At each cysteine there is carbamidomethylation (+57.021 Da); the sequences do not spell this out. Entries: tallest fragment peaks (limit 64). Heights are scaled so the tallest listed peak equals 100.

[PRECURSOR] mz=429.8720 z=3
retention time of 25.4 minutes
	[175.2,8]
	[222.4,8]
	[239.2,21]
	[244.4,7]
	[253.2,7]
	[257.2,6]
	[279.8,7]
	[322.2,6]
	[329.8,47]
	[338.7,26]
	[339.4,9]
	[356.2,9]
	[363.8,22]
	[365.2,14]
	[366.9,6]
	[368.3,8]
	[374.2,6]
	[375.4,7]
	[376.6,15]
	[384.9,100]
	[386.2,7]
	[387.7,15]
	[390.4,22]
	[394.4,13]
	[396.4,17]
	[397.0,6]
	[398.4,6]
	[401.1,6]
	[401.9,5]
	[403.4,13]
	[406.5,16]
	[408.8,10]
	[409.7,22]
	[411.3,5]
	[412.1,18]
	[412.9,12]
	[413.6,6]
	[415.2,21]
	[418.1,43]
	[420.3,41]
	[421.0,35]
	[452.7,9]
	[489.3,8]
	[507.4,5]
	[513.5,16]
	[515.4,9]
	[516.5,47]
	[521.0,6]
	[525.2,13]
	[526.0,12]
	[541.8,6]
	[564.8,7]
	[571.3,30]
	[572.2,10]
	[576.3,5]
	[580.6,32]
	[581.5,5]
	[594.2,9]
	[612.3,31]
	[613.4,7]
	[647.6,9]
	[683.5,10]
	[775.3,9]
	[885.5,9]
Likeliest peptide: THEEDYTHKK
Estimated confidence: 99%
Next best: none
Modifications: none
Calculated monoisotopic mass: 1286.5891 Da
Explained intensity: 31%
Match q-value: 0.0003
Protein: Elongation factor G (fusA, A0A4V6N1B1)
Precursor neutral mass: 1286.594 Da
Fragment matches:
239.2	b2
329.8	y5-H2O^2
338.7	y5^2 or b8^3
368.3	b3
396.4	y6^2 or y9^3
412.1	y3
507.4	b8^2
513.5	y4
516.5	y8-H2O^2
525.2	y8^2
571.3	b9^2
594.2	y9^2 or b5-H2O
612.3	b5
613.4	b5+i
775.3	b6

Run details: Conditions of this sample: material: root nodule bacteroids. Protease for the digest: trypsin. The instrument in this experiment was LTQ Orbitrap; ions were fragmented by CID. Fragment m/z values are accurate only to about 0.5.